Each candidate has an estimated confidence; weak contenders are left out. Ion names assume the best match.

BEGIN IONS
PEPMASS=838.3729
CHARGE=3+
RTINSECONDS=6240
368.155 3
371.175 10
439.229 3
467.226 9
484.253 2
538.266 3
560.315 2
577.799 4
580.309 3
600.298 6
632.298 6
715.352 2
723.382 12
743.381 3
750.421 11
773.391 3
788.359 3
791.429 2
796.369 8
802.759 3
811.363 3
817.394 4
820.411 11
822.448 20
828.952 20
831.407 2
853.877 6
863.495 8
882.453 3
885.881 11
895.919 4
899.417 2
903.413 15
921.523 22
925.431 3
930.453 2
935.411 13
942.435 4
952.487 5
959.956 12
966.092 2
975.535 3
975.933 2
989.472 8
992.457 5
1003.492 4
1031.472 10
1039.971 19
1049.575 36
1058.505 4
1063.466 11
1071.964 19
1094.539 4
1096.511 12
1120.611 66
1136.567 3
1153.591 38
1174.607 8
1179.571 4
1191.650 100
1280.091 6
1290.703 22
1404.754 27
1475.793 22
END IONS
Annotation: 903.41 y7; 632.30 y10 2+ +FRG; 885.88 y14 2+; 935.41 y15 2+ +V; 1071.96 y17 2+ +C[Carbamidomethyl]L; 371.18 b3 +C[Carbamidomethyl]PL; 600.30 y10-CH4SO 2+; 853.88 y14-CH4SO 2+; 1039.97 y17-CH4SO 2+; 1063.47 y17-NH3 2+
Suggested sequence: C[Carbamidomethyl]PLC[Carbamidomethyl]LVDNYDFRGETNM[Oxidation]HQK (confidence 90%)
Modified residues: carbamidomethylation on C1, carbamidomethylation on C4 and oxidation on M17; Backbone bonds with an ion: 5 of 19; Measured neutral mass: 2512.097 Da
Likely interfering peptide: QAANVAAQVVYANSLR, charge 2, m/z 837.95; its peaks: 484.25 b5; 560.32 y5; 723.38 y6; 822.45 y7; 1049.58 y9; 1120.61 y10; 1191.65 y11; 1404.75 y13; 1475.79 y14

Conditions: The study covers Homo sapiens and Toxoplasma gondii RH. Proteins were cut into peptides with trypsin. Spectra were acquired on Q Exactive HF.